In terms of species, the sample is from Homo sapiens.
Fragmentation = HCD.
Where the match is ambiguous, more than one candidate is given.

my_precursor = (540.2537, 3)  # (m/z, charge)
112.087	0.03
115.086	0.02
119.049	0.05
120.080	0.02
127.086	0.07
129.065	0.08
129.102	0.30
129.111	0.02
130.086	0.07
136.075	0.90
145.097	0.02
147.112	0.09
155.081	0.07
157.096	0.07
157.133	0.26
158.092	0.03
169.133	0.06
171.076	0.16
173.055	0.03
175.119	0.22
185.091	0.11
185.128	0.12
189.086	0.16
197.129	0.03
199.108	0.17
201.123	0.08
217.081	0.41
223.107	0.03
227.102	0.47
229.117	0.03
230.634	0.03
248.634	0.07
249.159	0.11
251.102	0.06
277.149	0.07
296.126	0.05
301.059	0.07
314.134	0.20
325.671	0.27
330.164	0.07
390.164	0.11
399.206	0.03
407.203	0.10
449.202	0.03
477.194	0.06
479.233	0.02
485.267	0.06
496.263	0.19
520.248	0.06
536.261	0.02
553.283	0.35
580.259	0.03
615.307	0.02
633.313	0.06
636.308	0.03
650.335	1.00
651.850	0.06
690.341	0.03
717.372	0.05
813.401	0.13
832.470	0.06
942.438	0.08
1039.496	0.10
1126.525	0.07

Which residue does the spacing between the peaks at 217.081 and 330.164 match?
Measured gap 113.083 versus residue mass 113.084: a match to leucine or isoleucine (L/I).

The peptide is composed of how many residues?
14 residues.

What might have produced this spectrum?
TDLYSPEYPGPSHR (confidence 99%)

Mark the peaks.
imm(R-NH3) (112.087); int. PG-CO (127.086); imm(Y) (136.075); int. PG (155.081); int. SP-CO (157.096); y1-NH3 (158.092); y1 (175.119); int. SP (185.091); a2 (189.086); int. PE-CO (199.108); int. DL-CO (201.123); b2 (217.081); int. YS-CO (223.107); int. PE (227.102); int. DL (229.117); y4++ (248.634); int. YS (251.102); y5++ (277.149); int. SPE (314.134); y6++ (325.671); b3 (330.164); int. PEY (390.164); y3 (399.206); y7++ (407.203); int. YSPE (477.194); y4-NH3 (479.233); y4 (496.263); y9++ (520.248); y5-NH3 (536.261); y5 (553.283); b5 (580.259); y6-NH3 (633.313); y6 (650.335); y7 (813.401); y8 (942.438); y9 (1039.496); y10 (1126.525)

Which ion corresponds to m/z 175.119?
It is y1 at m/z 175.119: the last residue (R), charge 1+.

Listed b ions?
b2, b3 and b5.

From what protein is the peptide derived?
Septin-7 (SEPTIN7, Q16181), residues 73 to 86.